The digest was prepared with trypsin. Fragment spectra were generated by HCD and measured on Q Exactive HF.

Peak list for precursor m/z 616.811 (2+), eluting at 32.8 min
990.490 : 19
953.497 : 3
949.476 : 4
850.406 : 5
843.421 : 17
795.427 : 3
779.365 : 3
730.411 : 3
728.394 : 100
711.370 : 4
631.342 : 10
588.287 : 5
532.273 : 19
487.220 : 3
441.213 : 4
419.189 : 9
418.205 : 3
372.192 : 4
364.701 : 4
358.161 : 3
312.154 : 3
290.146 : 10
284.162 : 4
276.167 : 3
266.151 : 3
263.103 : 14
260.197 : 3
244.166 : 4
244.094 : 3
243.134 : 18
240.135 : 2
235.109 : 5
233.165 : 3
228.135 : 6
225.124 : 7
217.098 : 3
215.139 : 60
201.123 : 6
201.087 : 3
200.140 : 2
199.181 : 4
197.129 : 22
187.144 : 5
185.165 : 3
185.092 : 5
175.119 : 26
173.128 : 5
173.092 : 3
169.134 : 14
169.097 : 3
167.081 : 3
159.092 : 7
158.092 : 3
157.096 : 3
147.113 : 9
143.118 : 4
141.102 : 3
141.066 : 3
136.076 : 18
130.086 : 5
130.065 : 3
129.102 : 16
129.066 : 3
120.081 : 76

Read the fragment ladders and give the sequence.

The precursor is at m/z 616.811, its charge is 2+, and its neutral mass is 1231.607 Da.

y series from the C-terminal end, starting value H2O + H+ (19.018):
y1 175.119: +156.101 = R
y2 290.146: +115.027 = D
y3 419.189: +129.043 = E
y4 532.273: +113.084 = L/I
y5 631.342: +99.069 = V
y6 728.394: +97.052 = P
y7 843.421: +115.027 = D
y8 990.490: +147.069 = F
From the last y ion to the whole peptide (MH+): 242.12 = possibly E + L/I, or K + N (order not shown)

So far the sequence reads [gap 242.12]FDPVLEDR, with masses in place of the unread parts. Leu and Ile weigh the same, so both are written L.

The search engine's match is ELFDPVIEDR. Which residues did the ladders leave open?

Gap 242.12 -> EL (242.127)
Whole peptide: calculated 1231.608 Da, measured 1231.607.

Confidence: confident, 99%
What each peak is:
120.081  imm F
158.092  y1-17
169.134  internal PV-28
175.119  y1
197.129  internal PV
215.139  a2
225.124  b2-18
235.109  internal FD-28
243.134  b2
263.103  internal FD
290.146  y2
312.154  internal DPV
358.161  internal IED
364.701  y6(2+)
372.192  b3-18
419.189  y3
487.220  b4-18
532.273  y4
631.342  y5
711.370  y6-17
728.394  y6
843.421  y7
990.490  y8